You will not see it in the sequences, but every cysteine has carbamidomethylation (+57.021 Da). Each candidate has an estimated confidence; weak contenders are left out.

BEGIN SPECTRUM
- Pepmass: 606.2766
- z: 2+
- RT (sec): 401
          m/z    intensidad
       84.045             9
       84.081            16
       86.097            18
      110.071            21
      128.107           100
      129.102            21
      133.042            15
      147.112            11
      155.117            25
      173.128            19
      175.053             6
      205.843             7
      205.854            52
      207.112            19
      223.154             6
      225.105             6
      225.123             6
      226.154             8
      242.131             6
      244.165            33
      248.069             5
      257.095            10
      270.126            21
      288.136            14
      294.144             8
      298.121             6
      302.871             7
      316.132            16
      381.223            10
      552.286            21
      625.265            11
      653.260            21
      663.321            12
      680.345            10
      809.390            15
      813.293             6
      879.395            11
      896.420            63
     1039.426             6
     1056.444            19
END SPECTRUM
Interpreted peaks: E-H2O immonium = 84.045, K-NH3 immonium = 84.081, L/I immonium = 86.097, H immonium = 110.071, a1 = 128.107, y1-H2O = 129.102, C(cam) immonium = 133.042, y1 = 147.112, y2-H2O = 226.154, y2 = 244.165, internal CS = 248.069, a2 = 288.136, b2-H2O = 298.121, b2 = 316.132, y3 = 381.223, y5 = 552.286, y6-NH3 = 663.321, y6 = 680.345, y7 = 809.390, y8-NH3 = 879.395, y8 = 896.420, y9-NH3 = 1039.426, y9 = 1056.444
Putative peptide: [+42.0106]-LCSEQGNHPK
Certainty: 0.80

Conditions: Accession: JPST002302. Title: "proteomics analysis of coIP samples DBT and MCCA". Organism: Mus musculus. Co-immunoprecipitation proteomics from mouse hearts to examine interaction partners of BCKDH complex component DBT and of MCCA in wild type versus mitolnc-deficient mice. Specific antibody pull-downs are compared with IgG control pull-downs, with three biological replicates per group, each analysed as several runs. Conditions of this sample: genotype: wild type; treatment: anti-MCCA antibody pull-down. The proteins were cleaved with trypsin. Instrument: Q Exactive; fragmentation: HCD.